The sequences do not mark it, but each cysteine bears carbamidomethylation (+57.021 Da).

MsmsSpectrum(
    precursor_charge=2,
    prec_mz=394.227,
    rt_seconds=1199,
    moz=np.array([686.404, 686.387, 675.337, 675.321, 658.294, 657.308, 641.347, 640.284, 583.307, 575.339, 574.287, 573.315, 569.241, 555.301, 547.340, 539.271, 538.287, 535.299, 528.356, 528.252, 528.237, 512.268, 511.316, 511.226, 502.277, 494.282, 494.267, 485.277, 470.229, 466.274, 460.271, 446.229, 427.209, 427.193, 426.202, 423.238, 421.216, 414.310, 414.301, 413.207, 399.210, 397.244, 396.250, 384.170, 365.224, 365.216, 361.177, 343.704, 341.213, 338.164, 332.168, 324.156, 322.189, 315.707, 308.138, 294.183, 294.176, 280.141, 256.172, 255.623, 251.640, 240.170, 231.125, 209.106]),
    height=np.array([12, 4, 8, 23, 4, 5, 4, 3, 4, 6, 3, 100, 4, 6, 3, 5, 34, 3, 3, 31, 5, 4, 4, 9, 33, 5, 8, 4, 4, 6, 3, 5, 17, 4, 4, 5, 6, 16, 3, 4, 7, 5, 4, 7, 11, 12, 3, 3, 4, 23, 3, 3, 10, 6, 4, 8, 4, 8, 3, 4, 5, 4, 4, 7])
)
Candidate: TLAHAFK, secure, 99%
Mods: none; Formula: C37H58N10O9; Monoisotopic mass: 786.4388 Da; Measured neutral mass: 786.439 Da
Fragment ions: y5 = 573.315 | y4 = 502.277 | internal-AHAF = 427.209 | y6 = 686.404 | y3 = 365.216 | internal-LAH = 322.189 | internal-AHA = 280.141 | b5 = 494.267 | y2 = 294.183 | b4 = 423.238 | y4++ = 251.640 | b6 = 641.347 | y6++ = 343.704

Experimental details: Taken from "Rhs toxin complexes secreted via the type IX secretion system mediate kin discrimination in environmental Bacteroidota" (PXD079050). The sample is from Chryseobacterium nematophagum. Peptides were generated by digestion with trypsin. The measurements were made on timsTOF HT.